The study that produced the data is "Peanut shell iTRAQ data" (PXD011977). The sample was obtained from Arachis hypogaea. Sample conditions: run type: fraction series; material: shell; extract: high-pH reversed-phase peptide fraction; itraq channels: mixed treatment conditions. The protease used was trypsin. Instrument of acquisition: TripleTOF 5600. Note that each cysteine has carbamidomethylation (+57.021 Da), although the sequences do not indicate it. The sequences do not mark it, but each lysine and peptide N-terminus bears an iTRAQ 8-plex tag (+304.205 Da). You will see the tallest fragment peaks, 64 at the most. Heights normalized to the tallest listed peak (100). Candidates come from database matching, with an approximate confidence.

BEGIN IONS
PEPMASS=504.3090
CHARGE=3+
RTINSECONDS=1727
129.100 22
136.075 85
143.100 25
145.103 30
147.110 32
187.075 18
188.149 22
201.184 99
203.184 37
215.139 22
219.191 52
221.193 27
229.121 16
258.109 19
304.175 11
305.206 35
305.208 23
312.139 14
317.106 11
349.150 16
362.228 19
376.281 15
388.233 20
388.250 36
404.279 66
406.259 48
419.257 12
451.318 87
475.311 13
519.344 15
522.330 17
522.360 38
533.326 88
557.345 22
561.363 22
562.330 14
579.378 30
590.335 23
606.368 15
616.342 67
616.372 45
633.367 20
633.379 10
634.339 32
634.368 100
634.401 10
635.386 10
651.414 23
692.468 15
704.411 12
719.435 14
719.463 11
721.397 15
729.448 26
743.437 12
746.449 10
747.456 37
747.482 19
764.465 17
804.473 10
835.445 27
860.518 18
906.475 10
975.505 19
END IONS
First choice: VETILEAK
Posterior probability: 99%
Molecular formula: C54[13C]14H119N15[15N]2O20 | Monoisotopic mass: 1509.9228 Da | Precursor error: -11.6 ppm | Matched intensity: 35% | Backbone bonds with an ion: 7 of 7 | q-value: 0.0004 | Order not fixed by the main ion series: none
Interpreted peaks: 451.32: y1, 522.36: y2, 651.41: y3, 764.47: y4, 404.28: b1, 533.33: b2, 634.37: b3, 747.46: b4, 860.52: b5, 633.38: y3-H2O, 746.45: y4-H2O, 616.37: b3-H2O, 729.45: b4-H2O, 376.28: a1, 606.37: a3, 719.46: a4, 305.21: tag ion